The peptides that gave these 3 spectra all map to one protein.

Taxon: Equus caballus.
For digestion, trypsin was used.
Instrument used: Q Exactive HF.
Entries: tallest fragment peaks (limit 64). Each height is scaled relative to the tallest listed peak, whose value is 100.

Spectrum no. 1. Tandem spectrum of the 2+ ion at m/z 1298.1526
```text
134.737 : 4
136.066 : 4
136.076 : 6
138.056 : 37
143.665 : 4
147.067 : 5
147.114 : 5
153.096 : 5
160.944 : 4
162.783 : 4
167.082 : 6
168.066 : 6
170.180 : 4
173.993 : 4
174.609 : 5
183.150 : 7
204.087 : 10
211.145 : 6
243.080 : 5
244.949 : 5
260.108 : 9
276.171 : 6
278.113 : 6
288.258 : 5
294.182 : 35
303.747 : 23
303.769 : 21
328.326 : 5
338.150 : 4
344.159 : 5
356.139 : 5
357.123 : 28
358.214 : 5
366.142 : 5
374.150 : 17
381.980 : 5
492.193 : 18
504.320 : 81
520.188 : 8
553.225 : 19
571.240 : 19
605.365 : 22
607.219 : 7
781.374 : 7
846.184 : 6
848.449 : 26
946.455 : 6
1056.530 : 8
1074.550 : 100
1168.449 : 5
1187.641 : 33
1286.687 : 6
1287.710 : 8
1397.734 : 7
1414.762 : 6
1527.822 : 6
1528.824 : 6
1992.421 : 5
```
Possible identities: {"QMNYSTNTQIQVLPEGGETPIFK": 0.99}
Fragment assignments:
136.076: immonium Y
147.114: y1
183.150: internal LP-CO
211.145: internal LP
243.080: b2-NH3
260.108: b2
276.171: y2-H2O
278.113: internal NY
294.182: y2
344.159: internal NTQ
356.139: b3-H2O
357.123: b3-NH3
358.214: internal PIF
374.150: b3
504.320: y4
520.188: b4-NH3
571.240: internal PEGGET
605.365: y5
607.219: b5-NH3
848.449: y8
1056.530: y10-H2O
1074.550: y10
1187.641: y11
1286.687: y12
1397.734: y13-NH3
1414.762: y13

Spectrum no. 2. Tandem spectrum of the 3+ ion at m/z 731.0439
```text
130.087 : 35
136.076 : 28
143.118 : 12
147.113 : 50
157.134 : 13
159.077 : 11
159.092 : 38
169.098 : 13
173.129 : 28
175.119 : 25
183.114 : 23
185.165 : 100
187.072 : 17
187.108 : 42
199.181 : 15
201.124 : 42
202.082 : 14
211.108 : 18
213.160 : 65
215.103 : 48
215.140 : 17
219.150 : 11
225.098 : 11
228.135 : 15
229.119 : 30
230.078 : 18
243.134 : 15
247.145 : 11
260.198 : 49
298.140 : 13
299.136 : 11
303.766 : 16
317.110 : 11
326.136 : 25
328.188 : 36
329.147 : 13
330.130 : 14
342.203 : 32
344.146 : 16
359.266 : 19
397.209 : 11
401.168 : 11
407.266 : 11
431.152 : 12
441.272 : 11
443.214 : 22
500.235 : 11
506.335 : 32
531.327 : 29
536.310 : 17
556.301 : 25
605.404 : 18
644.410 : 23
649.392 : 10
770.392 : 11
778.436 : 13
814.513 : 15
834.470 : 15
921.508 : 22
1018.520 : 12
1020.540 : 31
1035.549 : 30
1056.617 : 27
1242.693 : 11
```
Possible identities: {"IVEVDVDADSLNSNDVFVLK": 0.99}
Fragment assignments:
130.087: y1-NH3
147.113: y1
185.165: a2
213.160: b2
260.198: y2
317.110: internal SND
326.136: internal EVD-H2O
328.188: internal VEV
329.147: internal NDV
330.130: internal DVD
342.203: b3
344.146: internal EVD
359.266: y3
401.168: internal DVDA
431.152: internal NSND
441.272: b4
443.214: internal VEVD
506.335: y4
556.301: b5
605.404: y5
770.392: b7
834.470: y7
921.508: y8
1018.520: y9-NH3
1035.549: y9

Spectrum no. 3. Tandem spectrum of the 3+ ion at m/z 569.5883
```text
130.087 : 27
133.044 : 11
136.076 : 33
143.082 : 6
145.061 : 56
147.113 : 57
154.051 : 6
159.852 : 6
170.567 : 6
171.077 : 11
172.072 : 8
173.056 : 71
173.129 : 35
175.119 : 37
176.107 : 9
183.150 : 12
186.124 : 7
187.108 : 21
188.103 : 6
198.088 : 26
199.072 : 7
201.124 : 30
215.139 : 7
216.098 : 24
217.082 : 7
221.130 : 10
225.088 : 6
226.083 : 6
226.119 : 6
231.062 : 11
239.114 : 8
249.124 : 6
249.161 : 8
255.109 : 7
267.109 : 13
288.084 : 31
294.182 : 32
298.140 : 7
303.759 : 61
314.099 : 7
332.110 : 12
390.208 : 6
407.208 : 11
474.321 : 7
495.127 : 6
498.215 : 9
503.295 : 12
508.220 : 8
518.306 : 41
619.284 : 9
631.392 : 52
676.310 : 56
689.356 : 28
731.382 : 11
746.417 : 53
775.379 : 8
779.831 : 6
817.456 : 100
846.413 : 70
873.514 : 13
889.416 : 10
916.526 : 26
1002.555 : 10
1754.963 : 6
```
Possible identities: {"DGDGDDDTVADITNRK": 0.99}
Fragment assignments:
130.087: y1-NH3
145.061: a2
147.113: y1
173.056: b2
288.084: b3
314.099: internal DDT-H2O
332.110: internal DDT
518.306: y4
631.392: y5
746.417: y6
817.456: y7
916.526: y8
Likely also present: FTNVGPDTMR (2+), giving y1 175.119, b2 249.124, y3 407.208, y5 619.284, y6 676.310, y7 775.379

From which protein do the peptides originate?
Scinderin (SCIN, A0A3Q2KS36).

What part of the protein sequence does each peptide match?
DGDGDDDTVADITNRK (232-247), QMNYSTNTQIQVLPEGGETPIFK (319-341), IVEVDVDADSLNSNDVFVLK (525-544).

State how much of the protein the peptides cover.
Out of 714 residues, 59; that is 8%.